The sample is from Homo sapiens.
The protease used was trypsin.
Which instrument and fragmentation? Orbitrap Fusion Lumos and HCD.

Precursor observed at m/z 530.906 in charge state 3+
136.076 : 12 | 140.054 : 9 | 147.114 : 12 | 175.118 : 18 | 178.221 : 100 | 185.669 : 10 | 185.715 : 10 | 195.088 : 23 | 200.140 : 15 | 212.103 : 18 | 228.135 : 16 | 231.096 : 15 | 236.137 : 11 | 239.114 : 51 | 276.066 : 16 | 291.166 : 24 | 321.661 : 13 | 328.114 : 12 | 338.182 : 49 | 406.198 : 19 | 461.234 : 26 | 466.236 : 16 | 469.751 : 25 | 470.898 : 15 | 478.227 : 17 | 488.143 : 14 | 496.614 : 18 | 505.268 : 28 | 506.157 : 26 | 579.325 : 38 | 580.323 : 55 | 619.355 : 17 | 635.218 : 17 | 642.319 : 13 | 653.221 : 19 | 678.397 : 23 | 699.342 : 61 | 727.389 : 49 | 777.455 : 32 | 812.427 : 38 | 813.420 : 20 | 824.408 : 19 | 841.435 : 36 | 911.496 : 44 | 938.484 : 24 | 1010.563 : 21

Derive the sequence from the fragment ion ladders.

Precursor m/z 530.906 at 3+ works out to 1589.696 Da neutral mass.

y ions, from the C-terminus, starting at water plus a proton (19.018):
y1 175.118: +156.100 = R
y2 338.182: +163.064 = Y
y 580.323: +242.141 = a gap that could be E + L/I, or K + N
y 727.389: +147.066 = F
y 841.435: +114.046 = N
y 938.484: +97.049 = P
Difference between MH+ and the last y ion: 652.22 = a gap of unknown composition

The b-ion series, read from the N-terminus, with a start of 1.007 (one proton):
b2 276.066: +275.059 = a gap that could be C(+57.02) + D
b4 506.157: +230.091 = a gap that could be E + T, or M + V
b5 653.221: +147.064 = F

So far the sequence reads <gap 275.059><gap 230.091>FPNF<gap 242.141>YR, with masses in place of the unread parts.

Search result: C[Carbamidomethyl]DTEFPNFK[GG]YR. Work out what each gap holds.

275.059 Da is C[Carbamidomethyl]D, whose residues add up to 275.058.
230.091 Da is TE, whose residues add up to 230.090.
242.141 Da is K[GG], whose residues add up to 242.138.
The peptide's calculated mass is 1589.693 Da.

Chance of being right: 99%
Labelled peaks:
m/z 136.076: immonium Y
m/z 175.118: y1
m/z 276.066: b2
m/z 338.182: y2
m/z 461.234: y6-NH3++
m/z 469.751: y6++
m/z 488.143: b4-H2O
m/z 506.157: b4
m/z 580.323: y3
m/z 635.218: b5-H2O
m/z 653.221: b5
m/z 727.389: y4
m/z 824.408: y5-NH3
m/z 841.435: y5
m/z 938.484: y6